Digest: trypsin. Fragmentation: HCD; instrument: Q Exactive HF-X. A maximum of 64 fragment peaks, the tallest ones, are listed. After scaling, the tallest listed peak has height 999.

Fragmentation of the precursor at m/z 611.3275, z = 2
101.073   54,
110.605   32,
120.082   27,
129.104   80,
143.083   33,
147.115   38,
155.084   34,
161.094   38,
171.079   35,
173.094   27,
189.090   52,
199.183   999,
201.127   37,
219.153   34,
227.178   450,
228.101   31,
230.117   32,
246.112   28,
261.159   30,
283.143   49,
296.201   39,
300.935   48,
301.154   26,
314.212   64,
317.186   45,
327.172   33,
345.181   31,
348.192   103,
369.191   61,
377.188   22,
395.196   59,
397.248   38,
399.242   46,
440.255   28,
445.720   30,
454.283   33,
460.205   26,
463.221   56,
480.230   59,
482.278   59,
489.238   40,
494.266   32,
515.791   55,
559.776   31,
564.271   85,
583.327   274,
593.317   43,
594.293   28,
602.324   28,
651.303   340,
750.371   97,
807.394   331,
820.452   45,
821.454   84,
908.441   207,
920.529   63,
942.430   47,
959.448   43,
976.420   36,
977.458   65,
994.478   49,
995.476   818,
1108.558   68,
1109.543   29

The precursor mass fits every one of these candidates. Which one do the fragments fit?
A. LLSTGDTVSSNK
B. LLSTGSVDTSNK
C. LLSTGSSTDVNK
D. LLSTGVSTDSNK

D.

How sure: 99%
Marked peaks: 147.115 [y1], 261.159 [y2], 348.192 [y3], 463.221 [y4], 564.271 [y5], 651.303 [y6], 750.371 [y7], 807.394 [y8], 908.441 [y9], 995.476 [y10], 1108.558 [y11], 227.178 [b2], 314.212 [b3], 129.104 [y1-18], 395.196 [y8-18^2+], 445.720 [y9-18^2+], 977.458 [y10-18], 489.238 [y10-18^2+], 296.201 [b3-18], 397.248 [b4-18], 199.183 [a2], 602.324 [precursor-18^2+], 161.094 [internal ST-28], 171.079 [internal ST-18], 189.090 [internal ST], 201.127 [internal LS], 228.101 [internal STG-18], 246.112 [internal STG], 345.181 [internal STGV]